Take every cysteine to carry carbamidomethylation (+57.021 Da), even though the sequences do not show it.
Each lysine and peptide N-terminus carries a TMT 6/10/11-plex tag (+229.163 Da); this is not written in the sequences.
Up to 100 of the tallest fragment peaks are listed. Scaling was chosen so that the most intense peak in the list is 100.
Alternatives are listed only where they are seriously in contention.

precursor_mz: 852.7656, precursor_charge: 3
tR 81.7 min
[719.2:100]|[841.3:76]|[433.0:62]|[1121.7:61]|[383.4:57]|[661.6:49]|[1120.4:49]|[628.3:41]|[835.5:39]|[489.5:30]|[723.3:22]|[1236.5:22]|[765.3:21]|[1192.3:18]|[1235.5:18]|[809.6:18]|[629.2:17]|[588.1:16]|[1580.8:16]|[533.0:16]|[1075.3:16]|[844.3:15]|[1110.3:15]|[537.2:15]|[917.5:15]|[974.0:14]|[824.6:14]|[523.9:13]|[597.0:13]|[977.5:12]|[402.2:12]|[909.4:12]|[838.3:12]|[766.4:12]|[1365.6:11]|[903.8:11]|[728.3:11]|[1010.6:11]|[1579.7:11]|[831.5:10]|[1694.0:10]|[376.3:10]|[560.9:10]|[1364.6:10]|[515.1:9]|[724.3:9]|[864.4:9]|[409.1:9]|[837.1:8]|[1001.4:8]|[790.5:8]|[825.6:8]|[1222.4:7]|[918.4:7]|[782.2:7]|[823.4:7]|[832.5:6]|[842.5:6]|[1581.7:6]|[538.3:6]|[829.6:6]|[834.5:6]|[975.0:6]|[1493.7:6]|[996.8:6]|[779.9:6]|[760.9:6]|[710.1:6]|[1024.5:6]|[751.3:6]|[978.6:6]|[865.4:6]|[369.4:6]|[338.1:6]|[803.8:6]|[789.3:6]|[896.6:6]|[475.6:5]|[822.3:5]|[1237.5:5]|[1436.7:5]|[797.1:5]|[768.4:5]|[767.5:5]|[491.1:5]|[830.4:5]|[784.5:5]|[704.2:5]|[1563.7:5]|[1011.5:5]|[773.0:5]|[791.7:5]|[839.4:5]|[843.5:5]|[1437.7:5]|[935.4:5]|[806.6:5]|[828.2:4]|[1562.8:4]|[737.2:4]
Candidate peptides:
1. GDILHVISQEDPNWWQAYR [0.99]
Mods: only the fixed ones
Chemical formula: C114[13C]4H171N30[15N]O33
Calculated monoisotopic mass: 2555.2760 Da
Error: -0.4 ppm
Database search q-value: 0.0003
Neutral mass: 2555.275 Da
Peak labels: 338.1 y2, 383.4 b5++, 402.2 b2, 409.1 y3, 433.0 b6++, 489.5 b7++, 515.1 b3, 533.0 b8++, 537.2 y4, 538.3 y4 isotope, 560.9 y8++, 597.0 b9++, 628.3 b4, 629.2 b4 isotope, 661.6 b10++, 719.2 y17+++ or b11++, 723.3 y5, 724.3 y5 isotope, 765.3 b5, 766.4 b5 isotope, 790.5 y12++, 824.6 b13++, 838.3 y13-NH3++ or y13-H2O++, 864.4 b6, 865.4 b6 isotope, 896.6 y14++, 909.4 y6, 917.5 b14++, 977.5 b7, 978.6 b7 isotope, 1001.4 b15-H2O++, 1010.6 b15++, 1110.3 b17++, 1120.4 y8, 1235.5 y9, 1364.6 y10, 1436.7 b11, 1437.7 b11 isotope, 1579.7 y12

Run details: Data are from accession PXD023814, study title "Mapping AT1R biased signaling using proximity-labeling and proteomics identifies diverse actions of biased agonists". Sample species: Homo sapiens. Conditions of this sample: material: cells (streptavidin-enriched proximity-labeled proteins); genotype: doxycycline-inducible AT1R-APEX overexpression; extract: biotin-streptavidin enrichment; method: TMT multiplexed labeling, Orbitrap. Digestion was done with trypsin. Method used for fragmentation: CID. Fragment tolerance: 0.5 m/z.